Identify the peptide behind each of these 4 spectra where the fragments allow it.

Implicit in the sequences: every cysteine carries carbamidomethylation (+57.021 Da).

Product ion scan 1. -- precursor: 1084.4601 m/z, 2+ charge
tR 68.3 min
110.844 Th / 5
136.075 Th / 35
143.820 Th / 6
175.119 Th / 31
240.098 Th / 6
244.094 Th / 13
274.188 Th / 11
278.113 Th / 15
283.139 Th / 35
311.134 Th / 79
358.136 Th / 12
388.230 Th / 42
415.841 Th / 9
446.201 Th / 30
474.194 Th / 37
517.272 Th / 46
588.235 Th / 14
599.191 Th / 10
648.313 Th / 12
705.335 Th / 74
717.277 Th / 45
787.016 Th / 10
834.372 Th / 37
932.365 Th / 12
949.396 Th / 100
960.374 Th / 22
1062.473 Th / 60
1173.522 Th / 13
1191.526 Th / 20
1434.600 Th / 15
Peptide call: QGAAYNENEELDEGMENVR
Assignment confidence: almost certain, 99%
Theoretical neutral mass: 2166.9124 Da; Error: -3.1 ppm; Cleavages seen: 11 of 18; Precursor neutral mass: 2166.906 Da; Order taken from the database: Q1-E7, N8-E9
Ions assigned: immonium Y = 136.075; y1 = 175.119; b3-NH3 = 240.098; int(NE) = 244.094; y2 = 274.188; int(YN) = 278.113; b4-NH3 = 311.134; int(NEN) = 358.136; y3 = 388.230; b5-NH3 = 474.194; y4 = 517.272; b6-NH3 = 588.235; y5 = 648.313; y6 = 705.335; b7-NH3 = 717.277; y7 = 834.372; y8-NH3 = 932.365; y8 = 949.396; b9-NH3 = 960.374; y9 = 1062.473; y10-H2O = 1173.522; y10 = 1191.526; y12 = 1434.600

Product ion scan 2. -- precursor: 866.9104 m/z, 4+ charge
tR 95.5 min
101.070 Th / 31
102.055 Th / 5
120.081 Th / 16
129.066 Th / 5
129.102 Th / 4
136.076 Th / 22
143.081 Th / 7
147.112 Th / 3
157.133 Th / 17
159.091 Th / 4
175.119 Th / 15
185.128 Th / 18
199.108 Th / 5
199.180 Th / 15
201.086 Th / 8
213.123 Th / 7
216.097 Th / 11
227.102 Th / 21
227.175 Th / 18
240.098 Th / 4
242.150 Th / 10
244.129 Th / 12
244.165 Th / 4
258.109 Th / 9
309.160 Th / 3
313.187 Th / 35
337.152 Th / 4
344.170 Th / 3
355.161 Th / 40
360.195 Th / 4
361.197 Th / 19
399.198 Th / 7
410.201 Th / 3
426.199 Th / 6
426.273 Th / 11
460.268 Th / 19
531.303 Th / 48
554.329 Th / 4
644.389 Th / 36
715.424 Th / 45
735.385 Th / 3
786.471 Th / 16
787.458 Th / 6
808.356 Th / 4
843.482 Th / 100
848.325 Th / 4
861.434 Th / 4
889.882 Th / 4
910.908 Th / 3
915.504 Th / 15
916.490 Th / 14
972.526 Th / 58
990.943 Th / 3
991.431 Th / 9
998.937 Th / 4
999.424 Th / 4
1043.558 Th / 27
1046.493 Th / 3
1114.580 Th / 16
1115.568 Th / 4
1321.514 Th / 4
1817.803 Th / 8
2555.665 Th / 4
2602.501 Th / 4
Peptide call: ALQLQGMYEVHVDSM(ox)DYPEQAAEGAALAVWR
Assignment confidence: more likely than not, 65%
Alternative assignments: ALQLQGM(ox)YEVHVDSMDYPEQAAEGAALAVWR - less likely, 30%
Precursor neutral mass: 3463.612 Da
Ions assigned under the best match: immonium Q = 101.070; immonium E = 102.055; int(GA) = 129.066; immonium Y = 136.076; int(AA) = 143.081; a2 = 157.133; immonium W = 159.091; y1 = 175.119; b2 = 185.128; int(PE-CO) = 199.108; int(AE) = 201.086; int(PE) = 227.102; int(EQ-H2O) = 240.098; int(LQ) = 242.150; int(EQ) = 258.109; b3 = 313.187; int(PEQ-H2O) = 337.152; y2-NH3 = 344.170; int(PEQ) = 355.161; y2 = 361.197; int(PEQA) = 426.199; b4 = 426.273; y3 = 460.268; y4 = 531.303; b5 = 554.329; y5 = 644.389; y6 = 715.424; y7 = 786.471; y8 = 843.482; y9 = 972.526; y18++ = 990.943; b17++ = 998.937; y10 = 1043.558; b10-H2O = 1115.568

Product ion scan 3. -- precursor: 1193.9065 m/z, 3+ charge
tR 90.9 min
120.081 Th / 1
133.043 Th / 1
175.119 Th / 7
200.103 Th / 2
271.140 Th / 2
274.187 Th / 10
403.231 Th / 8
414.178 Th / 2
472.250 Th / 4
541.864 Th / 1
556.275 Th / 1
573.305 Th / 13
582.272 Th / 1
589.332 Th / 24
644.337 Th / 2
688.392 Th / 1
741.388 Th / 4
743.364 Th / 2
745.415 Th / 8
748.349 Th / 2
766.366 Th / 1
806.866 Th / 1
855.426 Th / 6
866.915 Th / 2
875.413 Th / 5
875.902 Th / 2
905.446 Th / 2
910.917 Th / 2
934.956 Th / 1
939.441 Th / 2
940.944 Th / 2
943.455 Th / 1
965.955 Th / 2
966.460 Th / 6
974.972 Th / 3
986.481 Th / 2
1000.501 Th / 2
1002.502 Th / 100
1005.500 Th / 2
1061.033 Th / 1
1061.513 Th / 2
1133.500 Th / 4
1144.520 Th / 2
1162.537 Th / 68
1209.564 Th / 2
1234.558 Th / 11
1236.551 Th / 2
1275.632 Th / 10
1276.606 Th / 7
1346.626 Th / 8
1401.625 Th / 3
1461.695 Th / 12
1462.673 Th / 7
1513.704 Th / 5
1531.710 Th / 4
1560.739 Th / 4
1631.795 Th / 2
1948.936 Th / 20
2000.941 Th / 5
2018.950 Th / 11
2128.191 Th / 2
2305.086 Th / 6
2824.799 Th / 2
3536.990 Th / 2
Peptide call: RLSDTPANMM(ox)TPSIFAQAAVDALCPCGVSVEVR
Assignment confidence: highly likely, 90%
Alternative assignments: RLSDTPANM(ox)MTPSIFAQAAVDALCPCGVSVEVR - less likely, 5%
Theoretical neutral mass: 3578.6990 Da; Error: -0.4 ppm; Cleavages seen: 23 of 32; Precursor neutral mass: 3578.698 Da; Order taken from the database: R1-D4, P6-A7, P12-I14, F15-A16, D21-A22, S29-V30
Ions assigned under the best match: immonium F = 120.081; immonium C(cam) = 133.043; y1 = 175.119; int(AQ) = 200.103; int(AQA) = 271.140; y2 = 274.187; y3 = 403.231; int(PANM) = 414.178; b4 = 472.250; b5-NH3 = 556.275; b5 = 573.305; y5 = 589.332; int(PSIFAQ) = 644.337; y6 = 688.392; b7 = 741.388; y7 = 745.415; b14++ = 766.366; b8 = 855.426; b16-NH3++ = 866.915; b16++ = 875.413; y8 = 905.446; b17++ = 939.441; b18-H2O++ = 965.955; b18-NH3++ = 966.460; b18++ = 974.972; b9 = 986.481; y9 = 1002.502; b10 = 1133.500; y10-H2O = 1144.520; y10 = 1162.537; b11 = 1234.558; y11 = 1275.632; b13-NH3 = 1401.625; y13 = 1461.695; b14-H2O = 1513.704; b14 = 1531.710; y14 = 1560.739; y15 = 1631.795; b18 = 1948.936; b22 = 2305.086

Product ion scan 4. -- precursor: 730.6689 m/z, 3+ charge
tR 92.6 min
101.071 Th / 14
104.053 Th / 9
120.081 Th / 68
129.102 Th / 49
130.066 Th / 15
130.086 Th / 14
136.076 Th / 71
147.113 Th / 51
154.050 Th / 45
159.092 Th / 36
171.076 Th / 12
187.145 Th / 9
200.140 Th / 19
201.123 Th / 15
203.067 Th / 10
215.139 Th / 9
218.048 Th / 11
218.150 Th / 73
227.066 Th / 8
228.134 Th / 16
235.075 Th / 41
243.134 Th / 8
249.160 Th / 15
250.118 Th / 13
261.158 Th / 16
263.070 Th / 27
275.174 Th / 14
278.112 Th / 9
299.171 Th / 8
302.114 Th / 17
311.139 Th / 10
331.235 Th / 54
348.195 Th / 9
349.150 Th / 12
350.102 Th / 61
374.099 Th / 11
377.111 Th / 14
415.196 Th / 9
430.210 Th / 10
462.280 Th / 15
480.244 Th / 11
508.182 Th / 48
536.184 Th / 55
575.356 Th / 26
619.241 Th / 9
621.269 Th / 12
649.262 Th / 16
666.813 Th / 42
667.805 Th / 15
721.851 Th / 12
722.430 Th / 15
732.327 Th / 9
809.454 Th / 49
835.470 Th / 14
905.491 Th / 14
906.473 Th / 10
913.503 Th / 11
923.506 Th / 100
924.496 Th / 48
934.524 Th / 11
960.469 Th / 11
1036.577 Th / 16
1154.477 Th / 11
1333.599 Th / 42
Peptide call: SM(ox)DWIEDM(ox)NLNSFLMIAK
Assignment confidence: almost certain, 99%
Theoretical neutral mass: 2188.9843 Da; Error: +0.3 ppm; Cleavages seen: 13 of 17; Precursor neutral mass: 2188.985 Da; Order taken from the database: S1-M2, E6-N9
Ions assigned: immonium M = 104.053; immonium F = 120.081; y1-H2O = 129.102; y1-NH3 = 130.086; y1 = 147.113; immonium W = 159.092; b2-CH4SO = 171.076; y2-H2O = 200.140; y2-NH3 = 201.123; int(IE-CO) = 215.139; y2 = 218.150; int(NL) = 228.134; b2 = 235.075; int(IE) = 243.134; int(M(ox)D) = 263.070; int(DW) = 302.114; y3 = 331.235; int(SFL) = 348.195; int(NSF) = 349.150; b3 = 350.102; int(DM(ox)N) = 377.111; int(DWI) = 415.196; y4 = 462.280; b4 = 536.184; y5 = 575.356; a5 = 621.269; b5 = 649.262; y6 = 722.430; y7 = 809.454; y8-H2O = 905.491; y8-NH3 = 906.473; y8 = 923.506; y9 = 1036.577

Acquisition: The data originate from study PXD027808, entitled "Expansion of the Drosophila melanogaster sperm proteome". This sample is of Drosophila melanogaster origin. Sample conditions: strain: w1118; material: sperm from seminal vesicles; time: 7 days old; medium: cornmeal medium. The digest was prepared with trypsin. The instrument used was Q Exactive.